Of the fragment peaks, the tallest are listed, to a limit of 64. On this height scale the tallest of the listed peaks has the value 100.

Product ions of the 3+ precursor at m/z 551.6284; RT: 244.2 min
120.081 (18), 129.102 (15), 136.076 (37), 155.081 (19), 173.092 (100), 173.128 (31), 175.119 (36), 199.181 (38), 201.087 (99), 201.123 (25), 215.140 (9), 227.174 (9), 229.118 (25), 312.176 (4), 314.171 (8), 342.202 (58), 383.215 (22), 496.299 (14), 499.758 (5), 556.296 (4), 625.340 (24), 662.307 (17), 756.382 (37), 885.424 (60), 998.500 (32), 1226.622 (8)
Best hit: AELLDLLEMELAHR (50%); alternatively AELIDLLEMELAHR (50%)
The I/L forms fit the peaks equally well.
Precursor neutral mass: 1651.863 Da
Fragment annotation, taking the likeliest candidate:
ion	m/z
a2	173.092
y1	175.119
internal LL-CO	199.181
b2	201.087
internal LD-CO	201.123
internal LL	227.174
internal LD	229.118
y2	312.176
b3	314.171
internal LLD	342.202
y3	383.215
y4	496.299
y8 2+	499.758
y9 2+	556.296
y5	625.340
y6	756.382
y7	885.424
y8	998.500
y10	1226.622

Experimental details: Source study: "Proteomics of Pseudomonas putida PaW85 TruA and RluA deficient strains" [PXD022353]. The sample derives from Pseudomonas putida KT2440. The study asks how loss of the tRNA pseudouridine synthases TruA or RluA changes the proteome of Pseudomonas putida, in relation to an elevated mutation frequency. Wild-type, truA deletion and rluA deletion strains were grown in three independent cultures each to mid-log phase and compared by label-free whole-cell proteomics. Recorded for this sample: strain: PaW85 (KT2440 isogenic); material: whole cells; genotype: rluA deletion; medium: M9 glucose + casamino acids; time: mid-log phase. The peptides result from digestion with trypsin. Instrument of acquisition: LTQ Orbitrap XL.